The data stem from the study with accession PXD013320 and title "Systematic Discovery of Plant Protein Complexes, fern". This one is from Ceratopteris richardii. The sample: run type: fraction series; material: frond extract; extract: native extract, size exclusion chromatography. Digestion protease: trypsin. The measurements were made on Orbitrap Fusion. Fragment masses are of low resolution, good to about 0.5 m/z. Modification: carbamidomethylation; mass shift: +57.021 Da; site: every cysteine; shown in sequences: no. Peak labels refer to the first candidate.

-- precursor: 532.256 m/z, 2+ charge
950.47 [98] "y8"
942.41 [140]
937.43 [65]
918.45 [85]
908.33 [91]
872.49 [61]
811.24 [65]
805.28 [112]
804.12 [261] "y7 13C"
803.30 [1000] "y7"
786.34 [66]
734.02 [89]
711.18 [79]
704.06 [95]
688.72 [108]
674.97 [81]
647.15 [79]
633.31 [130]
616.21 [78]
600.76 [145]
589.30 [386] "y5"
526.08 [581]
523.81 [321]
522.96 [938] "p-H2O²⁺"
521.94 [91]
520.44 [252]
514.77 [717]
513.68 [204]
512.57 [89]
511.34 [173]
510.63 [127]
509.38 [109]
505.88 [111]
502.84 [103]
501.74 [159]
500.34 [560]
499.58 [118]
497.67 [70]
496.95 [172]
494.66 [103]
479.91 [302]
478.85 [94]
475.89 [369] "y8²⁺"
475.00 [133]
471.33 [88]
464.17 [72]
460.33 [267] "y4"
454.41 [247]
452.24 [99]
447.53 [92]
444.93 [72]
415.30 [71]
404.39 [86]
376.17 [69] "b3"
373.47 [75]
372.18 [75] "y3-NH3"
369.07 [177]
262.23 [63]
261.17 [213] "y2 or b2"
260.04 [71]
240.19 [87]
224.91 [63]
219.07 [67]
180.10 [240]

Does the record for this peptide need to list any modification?
Modified: yes (oxidation on M2).

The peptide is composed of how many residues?
It has 9 residues.

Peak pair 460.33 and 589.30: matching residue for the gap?
Between the peaks lies a gap of 128.97, matching glutamate (E), for which the residue mass is 129.04.

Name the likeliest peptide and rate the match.
IM(ox)DVEAQNK
Estimated confidence: 99%

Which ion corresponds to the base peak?
m/z 803.30: y7, the last 7 residues (DVEAQNK), charge 1+.

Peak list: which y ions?
y4, y5, y7 and y8.